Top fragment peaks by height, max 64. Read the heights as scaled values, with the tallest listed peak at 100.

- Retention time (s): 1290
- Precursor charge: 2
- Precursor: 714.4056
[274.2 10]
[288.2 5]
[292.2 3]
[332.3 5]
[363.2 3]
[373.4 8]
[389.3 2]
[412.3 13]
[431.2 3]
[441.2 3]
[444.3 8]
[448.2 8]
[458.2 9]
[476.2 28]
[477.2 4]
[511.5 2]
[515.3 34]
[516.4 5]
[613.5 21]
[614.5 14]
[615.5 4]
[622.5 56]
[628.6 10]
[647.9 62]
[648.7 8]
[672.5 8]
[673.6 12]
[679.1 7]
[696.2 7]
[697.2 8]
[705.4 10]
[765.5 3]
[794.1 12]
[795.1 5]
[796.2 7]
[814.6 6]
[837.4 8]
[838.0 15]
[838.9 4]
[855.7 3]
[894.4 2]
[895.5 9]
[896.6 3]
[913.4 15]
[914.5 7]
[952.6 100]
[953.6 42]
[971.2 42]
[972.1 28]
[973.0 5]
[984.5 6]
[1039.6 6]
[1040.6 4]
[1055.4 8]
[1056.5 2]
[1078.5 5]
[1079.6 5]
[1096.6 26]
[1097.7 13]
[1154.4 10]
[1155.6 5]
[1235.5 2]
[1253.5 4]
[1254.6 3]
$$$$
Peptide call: LM[Oxidation]QSPQIVAAVVR
Posterior probability: 0.99
Alternative assignments: n/a
Modified residues: oxidation on M2
Precursor mass error: +0.0 ppm
Bond coverage: 8 of 12
Order not shown by the fragments: L1-Q3, Q6-I7, V12-R13
Annotated peaks: 274.2 y2 +VR, 373.4 y3 +V, 444.3 y4 +A, 515.3 y5 +A, 855.7 y8 +QIV, 952.6 y9 +P, 1039.6 y10 +S, 389.3 b3 +LM[Oxidation]Q, 476.2 b4 +S, 814.6 b7 +PQI, 913.4 b8 +V, 984.5 b9 +A, 1055.4 b10 +A, 458.2 b4-H2O, 895.5 b8-H2O, 1235.5 b12-H2O, 448.2 a4, 705.4 precursor-H2O++, 477.2 b4 M+1, 516.4 y5 M+1, 914.5 b8 M+1, 953.6 y9 M+1, 1040.6 y10 M+1, 1056.5 b10 M+1

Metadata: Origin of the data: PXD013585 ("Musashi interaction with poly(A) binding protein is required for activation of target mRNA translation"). The sample comes from Xenopus laevis. Experimental condition: material: oocytes; extract: glutathione pull-down, in-gel tryptic digest. The protease used was trypsin. Instrument for these spectra: LTQ Orbitrap Velos. The fragment scans are low resolution (about ±0.5 m/z).